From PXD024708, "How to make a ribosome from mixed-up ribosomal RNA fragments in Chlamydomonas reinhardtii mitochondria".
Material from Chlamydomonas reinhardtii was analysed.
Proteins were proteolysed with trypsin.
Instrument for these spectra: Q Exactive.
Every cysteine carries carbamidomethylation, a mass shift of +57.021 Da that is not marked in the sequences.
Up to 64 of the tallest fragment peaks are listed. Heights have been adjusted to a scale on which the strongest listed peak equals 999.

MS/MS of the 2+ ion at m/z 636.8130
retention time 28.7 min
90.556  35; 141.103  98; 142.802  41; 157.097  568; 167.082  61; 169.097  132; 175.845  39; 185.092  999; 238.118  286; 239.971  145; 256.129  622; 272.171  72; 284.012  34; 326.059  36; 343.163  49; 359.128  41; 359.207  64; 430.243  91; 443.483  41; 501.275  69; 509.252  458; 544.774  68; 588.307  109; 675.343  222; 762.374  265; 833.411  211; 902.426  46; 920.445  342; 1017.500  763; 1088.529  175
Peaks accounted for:
- y2 +PR, 272.171
- y3 +S, 359.207
- y4 +A, 430.243
- y5 +A, 501.275
- y6 +S, 588.307
- y7 +S, 675.343
- y8 +S, 762.374
- y9 +A, 833.411
- y10 +S, 920.445
- y11 +P, 1017.500
- y11++, 509.252
- y12 +A, 1088.529
- y12++, 544.774
- b2 +SP, 185.092
- b3 +A, 256.129
- y10-H2O, 902.426
- b2-H2O, 167.082
- b3-H2O, 238.118
- a2, 157.097
- internal PA-CO, 141.103
- internal PA, 169.097
- internal PSAS, 343.163
Sequence: SPAPSASSSAASPR (confident)
Formula: C51H85N17O21
Calculated monoisotopic mass: 1271.6106 Da
Cleavages seen: 11 of 13
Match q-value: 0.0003
Source protein: Uncharacterized protein (CHLRE_17g743597v5, A0A2K3CRX4)
Position in protein: 120-133
Measured neutral mass: 1271.611 Da